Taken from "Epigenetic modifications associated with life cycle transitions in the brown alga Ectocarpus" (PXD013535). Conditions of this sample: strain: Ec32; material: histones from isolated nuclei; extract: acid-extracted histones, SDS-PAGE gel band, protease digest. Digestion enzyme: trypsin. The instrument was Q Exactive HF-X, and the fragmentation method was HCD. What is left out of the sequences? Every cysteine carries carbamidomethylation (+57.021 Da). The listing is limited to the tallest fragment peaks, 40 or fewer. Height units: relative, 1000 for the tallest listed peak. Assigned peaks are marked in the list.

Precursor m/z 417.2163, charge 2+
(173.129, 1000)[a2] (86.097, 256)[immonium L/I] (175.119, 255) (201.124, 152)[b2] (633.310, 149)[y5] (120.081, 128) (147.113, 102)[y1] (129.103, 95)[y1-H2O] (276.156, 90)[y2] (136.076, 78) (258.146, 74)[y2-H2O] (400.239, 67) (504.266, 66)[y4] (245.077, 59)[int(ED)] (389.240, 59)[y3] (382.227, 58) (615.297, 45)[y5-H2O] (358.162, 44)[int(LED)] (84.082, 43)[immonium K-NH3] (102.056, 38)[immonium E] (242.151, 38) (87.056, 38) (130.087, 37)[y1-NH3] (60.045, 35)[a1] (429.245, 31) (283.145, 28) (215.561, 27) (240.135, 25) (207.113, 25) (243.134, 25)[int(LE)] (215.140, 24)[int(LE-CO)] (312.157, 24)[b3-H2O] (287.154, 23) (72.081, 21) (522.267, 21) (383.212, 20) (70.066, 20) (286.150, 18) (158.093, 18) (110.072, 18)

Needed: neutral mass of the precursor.
Result 832.418 Da; calc: (m/z − 1.00728) × 2.

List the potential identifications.
SLEDIEK, 98%

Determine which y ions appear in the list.
y1, y2, y3, y4 and y5.

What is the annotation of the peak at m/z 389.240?
The ion y3 accounts for m/z 389.240: the last 3 residues (IEK), charge 1+.